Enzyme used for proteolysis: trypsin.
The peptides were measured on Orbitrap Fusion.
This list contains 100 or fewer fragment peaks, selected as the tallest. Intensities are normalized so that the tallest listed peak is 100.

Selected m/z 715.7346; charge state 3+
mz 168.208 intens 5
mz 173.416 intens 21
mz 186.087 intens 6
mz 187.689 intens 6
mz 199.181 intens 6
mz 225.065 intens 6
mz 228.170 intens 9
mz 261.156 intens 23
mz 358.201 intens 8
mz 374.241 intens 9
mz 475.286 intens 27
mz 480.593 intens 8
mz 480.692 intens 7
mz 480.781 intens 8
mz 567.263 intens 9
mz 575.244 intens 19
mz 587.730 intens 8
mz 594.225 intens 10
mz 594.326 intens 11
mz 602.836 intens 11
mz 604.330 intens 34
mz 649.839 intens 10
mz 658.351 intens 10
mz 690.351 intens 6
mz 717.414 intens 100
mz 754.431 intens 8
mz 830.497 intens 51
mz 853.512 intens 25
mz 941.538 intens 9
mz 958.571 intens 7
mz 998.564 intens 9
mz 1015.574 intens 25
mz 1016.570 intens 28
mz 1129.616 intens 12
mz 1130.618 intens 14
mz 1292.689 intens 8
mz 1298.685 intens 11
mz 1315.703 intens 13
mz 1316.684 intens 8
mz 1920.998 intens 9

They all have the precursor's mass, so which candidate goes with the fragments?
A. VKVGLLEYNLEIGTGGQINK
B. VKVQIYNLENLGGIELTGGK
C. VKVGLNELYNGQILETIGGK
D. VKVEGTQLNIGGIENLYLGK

Choice C (VKVGLNELYNGQILETIGGK). Counting the matched b and y ions gives 5 for A, 7 for B, 17 for C and 1 for D.

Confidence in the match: confident, 99%
Fragment matches: y7 (717.414), y8 (830.497), y6 (604.330), b9 (1016.570), y5 (475.286), b8 (853.512), y10 (1015.574), y3 (261.156), b10 (1130.618), b12 (1315.703), y11 (1129.616), b11^2+ (594.326), b12-17 (1298.685), b12^2+ (658.351), b12-17^2+ (649.839), y9-17 (941.538), y4 (374.241), b2 (228.170), b9-18 (998.564), y12 (1292.689), y9 (958.571), internal-GQ (186.087)